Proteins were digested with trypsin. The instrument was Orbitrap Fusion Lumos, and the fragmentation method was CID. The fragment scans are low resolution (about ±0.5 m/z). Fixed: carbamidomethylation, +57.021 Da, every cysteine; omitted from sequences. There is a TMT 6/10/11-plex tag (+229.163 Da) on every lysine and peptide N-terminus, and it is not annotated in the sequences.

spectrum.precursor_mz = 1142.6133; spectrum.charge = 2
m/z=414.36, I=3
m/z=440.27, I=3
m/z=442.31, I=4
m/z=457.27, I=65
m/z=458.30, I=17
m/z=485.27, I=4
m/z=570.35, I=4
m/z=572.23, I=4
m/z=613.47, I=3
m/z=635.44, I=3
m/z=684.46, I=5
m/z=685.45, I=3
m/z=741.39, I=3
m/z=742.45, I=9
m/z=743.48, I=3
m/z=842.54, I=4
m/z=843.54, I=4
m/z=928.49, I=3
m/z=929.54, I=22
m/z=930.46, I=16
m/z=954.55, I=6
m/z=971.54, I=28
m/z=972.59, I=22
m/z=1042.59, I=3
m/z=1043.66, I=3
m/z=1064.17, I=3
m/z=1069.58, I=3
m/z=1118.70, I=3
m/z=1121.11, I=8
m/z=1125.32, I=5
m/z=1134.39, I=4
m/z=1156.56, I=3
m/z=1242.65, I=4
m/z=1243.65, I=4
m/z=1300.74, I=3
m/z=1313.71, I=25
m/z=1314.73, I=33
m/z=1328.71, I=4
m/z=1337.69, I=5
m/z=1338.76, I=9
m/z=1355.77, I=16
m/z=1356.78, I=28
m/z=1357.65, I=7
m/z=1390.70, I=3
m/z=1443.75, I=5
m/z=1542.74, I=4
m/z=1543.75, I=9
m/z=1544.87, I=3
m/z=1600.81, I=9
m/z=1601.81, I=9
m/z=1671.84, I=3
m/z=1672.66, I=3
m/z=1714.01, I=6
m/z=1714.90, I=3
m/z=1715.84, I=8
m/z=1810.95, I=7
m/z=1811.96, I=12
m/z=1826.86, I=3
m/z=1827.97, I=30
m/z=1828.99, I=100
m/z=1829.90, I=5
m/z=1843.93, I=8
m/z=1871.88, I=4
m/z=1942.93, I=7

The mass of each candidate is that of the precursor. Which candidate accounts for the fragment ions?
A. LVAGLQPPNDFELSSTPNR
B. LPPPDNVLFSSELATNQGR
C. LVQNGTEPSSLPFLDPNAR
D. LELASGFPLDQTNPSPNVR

Option: C; peptide: LVQNGTEPSSLPFLDPNAR. Tally of matched b and y ions: 5 for A, 3 for B, 17 for C and 6 for D.

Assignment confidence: very strong
Peak labels: 457.27 is y4, 1827.97 is b15, 971.54 is b7, 1313.71 is y12, 929.54 is y8, 458.30 is y4 M+1, 1355.77 is b11, 930.46 is y8 M+1, 1338.76 is b11-NH3, 1543.75 is y14, 1600.81 is y15, 1601.81 is y15 M+1, 1810.95 is b15-NH3, 954.55 is b7-NH3, 1337.69 is b11-H2O, 684.46 is b4, 442.31 is b2, 572.23 is y5, 842.54 is b6, 1242.65 is b10, 570.35 is b3, 741.39 is b5, 1042.59 is y9, 1544.87 is y14 M+1, 440.27 is y4-NH3, 414.36 is a2